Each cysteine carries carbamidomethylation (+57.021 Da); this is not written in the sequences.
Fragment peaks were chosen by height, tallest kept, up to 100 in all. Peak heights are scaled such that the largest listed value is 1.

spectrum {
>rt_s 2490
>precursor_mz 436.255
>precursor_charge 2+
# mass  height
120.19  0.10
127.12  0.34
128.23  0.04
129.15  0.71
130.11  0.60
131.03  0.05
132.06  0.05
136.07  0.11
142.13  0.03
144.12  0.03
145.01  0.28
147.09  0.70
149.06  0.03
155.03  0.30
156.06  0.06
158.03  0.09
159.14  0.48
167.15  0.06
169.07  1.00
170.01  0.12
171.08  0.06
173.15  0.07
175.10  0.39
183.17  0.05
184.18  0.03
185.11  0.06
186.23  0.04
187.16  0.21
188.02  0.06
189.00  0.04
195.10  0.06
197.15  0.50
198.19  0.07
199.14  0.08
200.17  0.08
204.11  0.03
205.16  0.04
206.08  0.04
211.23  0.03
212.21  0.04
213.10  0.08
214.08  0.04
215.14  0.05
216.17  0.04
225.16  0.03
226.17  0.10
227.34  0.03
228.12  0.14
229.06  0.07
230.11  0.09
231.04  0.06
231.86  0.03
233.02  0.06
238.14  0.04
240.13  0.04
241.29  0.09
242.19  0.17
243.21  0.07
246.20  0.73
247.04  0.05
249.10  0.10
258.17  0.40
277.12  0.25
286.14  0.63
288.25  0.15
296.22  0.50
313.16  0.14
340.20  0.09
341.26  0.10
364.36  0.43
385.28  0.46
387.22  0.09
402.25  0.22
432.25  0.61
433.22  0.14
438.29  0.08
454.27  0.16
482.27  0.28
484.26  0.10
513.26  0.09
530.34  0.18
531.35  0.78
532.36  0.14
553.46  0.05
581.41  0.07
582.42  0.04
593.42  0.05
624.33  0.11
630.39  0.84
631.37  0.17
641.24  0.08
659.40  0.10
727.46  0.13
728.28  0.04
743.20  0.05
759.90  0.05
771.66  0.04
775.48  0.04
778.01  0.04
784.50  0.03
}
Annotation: 147.09 -> y1 | 246.20 -> y2 | 432.25 -> y3 | 531.35 -> y4 | 630.39 -> y5 | 727.46 -> y6 | 364.36 -> y6 2+ | 784.50 -> y7 | 145.01 -> b2 | 242.19 -> b3 | 341.26 -> b4 | 129.15 -> y1-H2O | 228.12 -> y2-H2O | 127.12 -> b2-H2O | 313.16 -> a4 | 159.14 -> W immonium | 433.22 -> y3 isotope | 532.36 -> y4 isotope | 631.37 -> y5 isotope | 728.28 -> y6 isotope
Peptide: SGPVVWVK
P(correct): 99%
Formula: C42H66N10O10
Theoretical neutral mass: 870.4963 Da
Share of listed intensity explained: 41%
Backbone bonds with an ion: 7 of 7
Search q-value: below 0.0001
Taxon: Mycolicibacterium smegmatis
Neutral mass: 870.495 Da

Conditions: Taxonomy: Mycolicibacterium smegmatis. Sample conditions: material: whole cells; medium: Middlebrook 7H9; time: mid-exponential phase (OD600 0.8); genotype: wild type. Peptides were generated by digestion with trypsin. The data come from Orbitrap Fusion. Fragment m/z values are accurate only to about 0.5.